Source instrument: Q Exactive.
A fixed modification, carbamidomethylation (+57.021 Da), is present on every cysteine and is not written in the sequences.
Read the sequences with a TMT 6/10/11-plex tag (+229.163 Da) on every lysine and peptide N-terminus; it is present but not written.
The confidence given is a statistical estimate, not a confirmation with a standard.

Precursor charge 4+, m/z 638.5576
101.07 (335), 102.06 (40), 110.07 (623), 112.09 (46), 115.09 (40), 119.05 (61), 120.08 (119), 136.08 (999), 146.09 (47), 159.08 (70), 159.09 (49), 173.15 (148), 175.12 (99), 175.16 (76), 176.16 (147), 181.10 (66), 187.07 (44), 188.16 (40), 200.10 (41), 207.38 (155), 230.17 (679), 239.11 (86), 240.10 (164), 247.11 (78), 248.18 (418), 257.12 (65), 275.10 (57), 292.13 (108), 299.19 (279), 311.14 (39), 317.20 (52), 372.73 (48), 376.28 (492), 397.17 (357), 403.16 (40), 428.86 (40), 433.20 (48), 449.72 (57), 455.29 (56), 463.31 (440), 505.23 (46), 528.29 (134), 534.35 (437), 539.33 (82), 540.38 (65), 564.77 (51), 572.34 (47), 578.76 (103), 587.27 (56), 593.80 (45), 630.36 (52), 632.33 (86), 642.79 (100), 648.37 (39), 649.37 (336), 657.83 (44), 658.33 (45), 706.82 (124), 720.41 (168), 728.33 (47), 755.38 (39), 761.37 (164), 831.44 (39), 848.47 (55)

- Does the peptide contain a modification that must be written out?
  The answer is yes: phosphorylation on S1.

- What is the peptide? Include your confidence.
  S(ph)PPHHSGFQQYQQADASK (0.95)

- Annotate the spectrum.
  376.28	y1+
463.31	y2+
534.35	y3+
649.37	y4+
720.41	y5+
848.47	y6+
397.17	b1+
728.33	b4+
433.20	b5++
505.23	b7++
578.76	b8++
642.79	b9++
428.86	b9+++
706.82	b10++
831.44	y6-NH3+
630.36	b4-H3PO4+
593.80	b9-H3PO4++
657.83	b10-H3PO4++
159.08	internal AS
187.07	internal AD
200.10	internal QA
257.12	internal QQ
292.13	internal QY
101.07	Q immonium
110.07	H immonium
120.08	F immonium
136.08	Y immonium
230.17	intact tag
658.33	b10-H3PO4++ 13C

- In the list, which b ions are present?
  b1, b4, b5, b7, b8, b9 and b10.